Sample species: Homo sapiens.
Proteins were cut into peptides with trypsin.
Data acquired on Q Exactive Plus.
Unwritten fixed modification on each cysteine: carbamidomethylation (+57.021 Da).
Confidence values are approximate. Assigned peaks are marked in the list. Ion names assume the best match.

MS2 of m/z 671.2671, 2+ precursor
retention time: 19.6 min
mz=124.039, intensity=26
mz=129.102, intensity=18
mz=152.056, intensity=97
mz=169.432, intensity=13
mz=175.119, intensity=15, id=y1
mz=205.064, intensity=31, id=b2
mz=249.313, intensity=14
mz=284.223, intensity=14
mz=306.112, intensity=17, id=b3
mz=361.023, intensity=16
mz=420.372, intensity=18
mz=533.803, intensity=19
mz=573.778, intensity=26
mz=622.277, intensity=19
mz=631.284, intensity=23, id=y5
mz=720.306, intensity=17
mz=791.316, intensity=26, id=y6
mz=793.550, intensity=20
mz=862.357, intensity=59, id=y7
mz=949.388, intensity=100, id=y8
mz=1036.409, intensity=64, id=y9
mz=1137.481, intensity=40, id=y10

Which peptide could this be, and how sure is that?
GM[Oxidation]TSSACNNNNR
Assignment confidence: confident

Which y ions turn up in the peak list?
y1, y5, y6, y7, y8, y9 and y10.